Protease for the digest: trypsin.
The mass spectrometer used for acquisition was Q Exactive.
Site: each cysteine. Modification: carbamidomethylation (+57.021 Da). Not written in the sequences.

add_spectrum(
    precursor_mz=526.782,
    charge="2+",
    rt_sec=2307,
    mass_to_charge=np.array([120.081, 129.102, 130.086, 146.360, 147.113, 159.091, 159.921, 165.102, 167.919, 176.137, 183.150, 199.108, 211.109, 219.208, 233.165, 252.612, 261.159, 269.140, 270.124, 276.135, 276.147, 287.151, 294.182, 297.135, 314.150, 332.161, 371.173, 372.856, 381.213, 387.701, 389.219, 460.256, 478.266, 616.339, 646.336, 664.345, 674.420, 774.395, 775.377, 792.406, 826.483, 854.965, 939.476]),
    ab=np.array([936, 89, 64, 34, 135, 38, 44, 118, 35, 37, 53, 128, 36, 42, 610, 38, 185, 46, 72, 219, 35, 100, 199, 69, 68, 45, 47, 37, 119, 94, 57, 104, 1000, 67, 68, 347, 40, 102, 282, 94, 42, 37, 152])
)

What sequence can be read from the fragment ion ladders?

The precursor sits at m/z 526.782 with charge 2+, so the neutral mass is 1051.549 Da.

y ions: C-terminus first, starting mass water plus a proton (19.018):
y1 147.113: +128.095 = K
y2 294.182: +147.069 = F
y3 381.213: +87.031 = S
y4 478.266: +97.053 = P
y5 664.345: +186.079 = W
y6 792.406: +128.061 = Q
y7 939.476: +147.070 = F
Difference between MH+ and the last y ion: 113.08 = L/I

The b ladder begins at 1.007 (a proton) and is read from the N-terminus:
b2 261.159: +260.152 = a gap, perhaps F + L/I
b3 389.219: +128.060 = Q

We match the spectrum to IFQWPSFK, calculated mass 1051.549 Da. The masses do not tell L from I, so that choice is not read from the ladders.

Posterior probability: 99%
Marked peaks: 120.081 is imm. F | 129.102 is y1-H2O | 130.086 is y1-NH3 | 147.113 is y1 | 159.091 is imm. W | 233.165 is a2 | 261.159 is b2 | 276.135 is internal-FQ | 294.182 is y2 | 314.150 is internal-PSF-H2O | 332.161 is internal-PSF | 371.173 is internal-WPS | 381.213 is y3 | 387.701 is y6-H2O++ | 389.219 is b3 | 460.256 is y4-H2O | 478.266 is y4 | 646.336 is y5-H2O | 664.345 is y5 | 774.395 is y6-H2O | 775.377 is y6-NH3 | 792.406 is y6 | 939.476 is y7